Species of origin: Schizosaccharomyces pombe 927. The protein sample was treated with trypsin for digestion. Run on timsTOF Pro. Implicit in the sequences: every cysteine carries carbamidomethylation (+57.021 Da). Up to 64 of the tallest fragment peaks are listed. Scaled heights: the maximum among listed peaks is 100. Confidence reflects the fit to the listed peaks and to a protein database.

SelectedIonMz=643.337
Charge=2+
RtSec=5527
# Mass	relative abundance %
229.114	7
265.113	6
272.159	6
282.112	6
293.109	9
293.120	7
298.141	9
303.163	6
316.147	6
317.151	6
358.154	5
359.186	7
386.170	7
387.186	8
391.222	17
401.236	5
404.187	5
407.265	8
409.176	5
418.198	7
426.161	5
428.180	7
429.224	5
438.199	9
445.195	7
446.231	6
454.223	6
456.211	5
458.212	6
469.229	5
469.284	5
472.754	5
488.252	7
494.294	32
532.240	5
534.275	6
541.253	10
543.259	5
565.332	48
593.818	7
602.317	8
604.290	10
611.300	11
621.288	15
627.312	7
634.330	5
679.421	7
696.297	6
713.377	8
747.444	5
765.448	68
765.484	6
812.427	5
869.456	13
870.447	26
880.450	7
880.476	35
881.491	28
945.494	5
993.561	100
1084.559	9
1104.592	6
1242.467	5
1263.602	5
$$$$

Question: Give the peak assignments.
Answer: 272.159 = internal SLA, 293.109 = b2+, 298.141 = internal LDS-H2O, 316.147 = internal LDS, 387.186 = internal DSLA, 407.265 = y3+, 445.195 = internal ELDS, 494.294 = y4+, 565.332 = y5+, 634.330 = precursor-H2O++, 747.444 = y7-H2O+, 765.448 = y7+, 880.476 = y8+, 993.561 = y9+, 1104.592 = y10-H2O+

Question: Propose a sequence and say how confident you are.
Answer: YELDSLASFLK
P(correct): 99%

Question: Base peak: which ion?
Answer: The signal at m/z 993.561 is annotated y9+: the last 9 residues (LDSLASFLK), charge 1+.